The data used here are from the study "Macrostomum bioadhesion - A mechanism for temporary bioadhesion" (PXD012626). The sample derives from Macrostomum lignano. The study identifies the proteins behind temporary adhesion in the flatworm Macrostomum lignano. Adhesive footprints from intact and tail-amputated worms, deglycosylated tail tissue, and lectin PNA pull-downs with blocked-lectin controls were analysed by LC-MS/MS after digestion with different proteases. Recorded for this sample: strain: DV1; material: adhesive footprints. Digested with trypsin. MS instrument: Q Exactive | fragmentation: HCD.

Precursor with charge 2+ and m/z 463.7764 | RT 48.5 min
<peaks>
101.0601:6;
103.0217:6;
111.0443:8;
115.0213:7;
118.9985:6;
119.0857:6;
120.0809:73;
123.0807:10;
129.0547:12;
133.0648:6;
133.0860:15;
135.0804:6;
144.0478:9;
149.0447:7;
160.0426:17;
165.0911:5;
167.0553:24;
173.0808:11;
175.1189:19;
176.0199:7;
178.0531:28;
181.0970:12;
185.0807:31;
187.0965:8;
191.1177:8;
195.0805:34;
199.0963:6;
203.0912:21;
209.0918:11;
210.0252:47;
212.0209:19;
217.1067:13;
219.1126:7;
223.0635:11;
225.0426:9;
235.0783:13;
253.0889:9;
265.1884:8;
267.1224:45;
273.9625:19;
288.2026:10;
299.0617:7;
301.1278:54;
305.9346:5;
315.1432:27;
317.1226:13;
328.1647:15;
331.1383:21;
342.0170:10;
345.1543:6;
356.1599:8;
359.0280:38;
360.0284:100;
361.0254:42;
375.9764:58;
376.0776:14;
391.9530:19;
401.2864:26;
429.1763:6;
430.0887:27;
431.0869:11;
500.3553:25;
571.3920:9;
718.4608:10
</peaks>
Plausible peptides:
#1 (pyro)-QPFAVLLR, 99%
Modified residues: cyclisation to pyroglutamate on the N-terminus | Molecular formula: C45H71N11O10 | Precursor mass error: -0.3 ppm | Matched intensity: 19% | Measured neutral mass: 925.538 Da | Order not shown by the fragments: Q1-P2
Ion assignments: [(120.0809, "imm. F"), (401.2864, "y3"), (500.3553, "y4"), (175.1189, "y1"), (328.1647, "a3"), (181.0970, "a2"), (209.0918, "b2"), (718.4608, "y6"), (288.2026, "y2"), (571.3920, "y5"), (356.1599, "b3")]